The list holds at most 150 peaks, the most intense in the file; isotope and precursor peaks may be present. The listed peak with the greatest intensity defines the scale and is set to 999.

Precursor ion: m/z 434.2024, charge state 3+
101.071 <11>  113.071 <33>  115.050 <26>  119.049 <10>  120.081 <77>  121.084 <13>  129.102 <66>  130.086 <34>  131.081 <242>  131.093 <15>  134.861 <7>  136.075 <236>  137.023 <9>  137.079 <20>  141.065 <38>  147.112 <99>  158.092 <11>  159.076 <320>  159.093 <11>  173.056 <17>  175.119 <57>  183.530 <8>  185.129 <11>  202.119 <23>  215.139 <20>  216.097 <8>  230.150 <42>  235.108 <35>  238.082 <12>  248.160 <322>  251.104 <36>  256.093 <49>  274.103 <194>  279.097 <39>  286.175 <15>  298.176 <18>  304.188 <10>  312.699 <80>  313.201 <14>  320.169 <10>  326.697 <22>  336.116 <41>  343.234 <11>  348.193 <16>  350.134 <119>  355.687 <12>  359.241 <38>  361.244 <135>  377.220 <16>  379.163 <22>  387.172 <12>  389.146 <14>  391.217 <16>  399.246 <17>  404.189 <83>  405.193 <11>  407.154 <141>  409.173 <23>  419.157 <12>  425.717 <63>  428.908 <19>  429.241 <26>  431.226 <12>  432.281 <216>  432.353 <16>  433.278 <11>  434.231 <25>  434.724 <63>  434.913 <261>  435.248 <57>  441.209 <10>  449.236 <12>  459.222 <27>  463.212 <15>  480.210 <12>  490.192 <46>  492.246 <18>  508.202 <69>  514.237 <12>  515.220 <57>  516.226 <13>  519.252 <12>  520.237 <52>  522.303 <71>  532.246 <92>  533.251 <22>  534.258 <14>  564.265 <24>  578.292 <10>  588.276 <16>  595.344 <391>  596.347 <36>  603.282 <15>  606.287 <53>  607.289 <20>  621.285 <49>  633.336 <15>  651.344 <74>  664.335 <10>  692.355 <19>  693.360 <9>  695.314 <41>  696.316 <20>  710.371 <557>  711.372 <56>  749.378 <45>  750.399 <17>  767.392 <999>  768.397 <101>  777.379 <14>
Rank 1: DKSGAFYQNDR (0.90)
Backbone bonds with an ion: 5 of 10; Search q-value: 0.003; Protein's organism: Akkermansia muciniphila; Observed mass: 1299.585 Da
Annotation: 101.071 immonium Q; 120.081 immonium F; 121.084 immonium F+i; 136.075 immonium Y; 137.079 immonium Y+i; 158.092 y1-NH3; 175.119 y1; 404.189 y3; 405.193 y3+i; 431.226 a5; 441.209 b5-H2O; 459.222 b5; 514.237 y4-H2O; 515.220 y4-NH3; 516.226 y4-NH3+i; 520.237 y9-H2O^2; 532.246 y4; 533.251 y4+i; 534.258 y4+2i; 578.292 a6; 588.276 b6-H2O; 606.287 b6; 607.289 b6+i; 695.314 y5; 696.316 y5+i
Apparently also in the isolation window: TGDYAITK, 2+, precursor 434.72. Ions: 147.112 y1; 159.076 b2; 248.160 y2; 274.103 b3; 361.244 y3; 432.281 y4; 508.202 b5; 595.344 y5; 621.285 b6; 710.371 y6; 767.392 y7

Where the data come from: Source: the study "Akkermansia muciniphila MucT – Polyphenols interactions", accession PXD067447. The biological source of the sample is Akkermansia muciniphila ATCC BAA-835. Experimental condition: strain: MucT (ATCC BAA-835); material: cells; medium: basal medium; treatment: vehicle control; time: 21 h. Proteins were proteolysed with trypsin. MS2 spectra: HCD, acquired on Orbitrap Exploris 480.